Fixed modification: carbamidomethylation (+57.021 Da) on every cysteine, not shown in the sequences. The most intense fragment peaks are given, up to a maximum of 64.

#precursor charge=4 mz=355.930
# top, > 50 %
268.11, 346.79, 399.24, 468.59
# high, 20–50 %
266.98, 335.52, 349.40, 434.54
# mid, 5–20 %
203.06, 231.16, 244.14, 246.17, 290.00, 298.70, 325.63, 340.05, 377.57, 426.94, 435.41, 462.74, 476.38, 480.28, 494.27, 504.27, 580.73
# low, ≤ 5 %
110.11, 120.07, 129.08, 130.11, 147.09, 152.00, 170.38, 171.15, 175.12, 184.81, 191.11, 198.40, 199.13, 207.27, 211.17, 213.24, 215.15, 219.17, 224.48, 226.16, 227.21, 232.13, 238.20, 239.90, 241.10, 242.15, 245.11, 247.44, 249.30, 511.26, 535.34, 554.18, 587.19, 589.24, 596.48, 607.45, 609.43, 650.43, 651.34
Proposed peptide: QREPLM[Oxidation]DGPHPK, almost certain, 99%
Mods: oxidation on M6; Molecular formula: C60H97N19O19S; Explained intensity: 25%; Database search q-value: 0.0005; Protein's organism: Staphylococcus aureus; Observed mass: 1419.691 Da; Stretches of unproven order: Q1-E3, G8-H10
Peaks accounted for:
y1-H2O: 129.08
y1: 147.09
y2: 244.14
y5 2+ or b2-NH3: 268.11
y6 2+: 325.63
y7 2+: 399.24
b4-NH3: 494.27
y9 2+: 504.27
b4: 511.26
y5: 535.34
b10 2+: 589.24
y6: 650.43
y6 iso1: 651.34

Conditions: The sample was obtained from Staphylococcus aureus subsp. aureus str. Newman. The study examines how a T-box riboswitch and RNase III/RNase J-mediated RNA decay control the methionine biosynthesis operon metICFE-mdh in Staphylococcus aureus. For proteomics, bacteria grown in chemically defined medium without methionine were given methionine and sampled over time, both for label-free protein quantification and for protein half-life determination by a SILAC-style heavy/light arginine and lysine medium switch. Experimental condition: strain: Newman; material: cells; medium: chemically defined medium without methionine; treatment: methionine addition after methionine deprivation; dose: 10 mM methionine. The sample was digested using trypsin. Fragment tolerance: 0.5 m/z.